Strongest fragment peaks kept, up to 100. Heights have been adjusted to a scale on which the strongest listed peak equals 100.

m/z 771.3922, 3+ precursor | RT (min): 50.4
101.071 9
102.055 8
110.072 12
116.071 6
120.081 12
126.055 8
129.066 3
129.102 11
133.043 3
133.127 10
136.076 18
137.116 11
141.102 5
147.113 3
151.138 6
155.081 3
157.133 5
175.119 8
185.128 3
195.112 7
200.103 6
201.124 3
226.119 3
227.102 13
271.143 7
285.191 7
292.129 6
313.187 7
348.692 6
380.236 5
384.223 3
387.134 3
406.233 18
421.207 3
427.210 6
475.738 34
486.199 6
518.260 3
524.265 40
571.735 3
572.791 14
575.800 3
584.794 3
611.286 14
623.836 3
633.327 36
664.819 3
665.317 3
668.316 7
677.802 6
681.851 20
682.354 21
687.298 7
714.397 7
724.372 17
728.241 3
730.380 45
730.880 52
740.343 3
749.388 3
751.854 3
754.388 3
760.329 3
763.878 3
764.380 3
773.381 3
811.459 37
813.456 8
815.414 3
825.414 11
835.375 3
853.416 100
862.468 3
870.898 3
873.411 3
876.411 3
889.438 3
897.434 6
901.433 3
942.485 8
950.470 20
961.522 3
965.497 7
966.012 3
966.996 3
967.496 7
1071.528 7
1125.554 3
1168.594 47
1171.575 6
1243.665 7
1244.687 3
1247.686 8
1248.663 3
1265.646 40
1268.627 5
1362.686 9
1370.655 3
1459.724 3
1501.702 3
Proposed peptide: GGRPNEIEPPPPEMPPWQKR
Match probability: 0.99
PTMs: none
Bond coverage: 11 of 19
Explained peaks: {"y1": 175.119, "y5": 714.397, "y6": 811.459, "y6^2+": 406.233, "y7": 942.485, "y8": 1071.528, "y9": 1168.594, "y9^2+": 584.794, "y10": 1265.646, "y10^2+": 633.327, "y11": 1362.686, "y11^2+": 681.851, "y12": 1459.724, "y12^2+": 730.380, "b6": 611.286, "b7": 724.372, "b8": 853.416, "b8^2+": 427.210, "b9": 950.470, "b9^2+": 475.738, "b10^2+": 524.265, "b11^2+": 572.791, "b13": 1370.655, "b14": 1501.702, "y9-H2O^2+": 575.800, "internal PP": 195.112, "internal EP": 227.102, "internal EPPP": 421.207, "internal PPPPE": 518.260, "imm. Q": 101.071, "imm. E": 102.055, "y11^2+ isotope": 682.354, "y12^2+ isotope": 730.880}

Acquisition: Biological source: Homo sapiens. Sample details: extract: whole proteome; method: triplex SILAC (light/medium/heavy), basic reversed-phase fractionation, Q Exactive; silac mix: light DMSO, medium lenalidomide 1 uM, heavy lenalidomide 10 uM; fraction: 01. The protease used was trypsin. Fragmentation by HCD.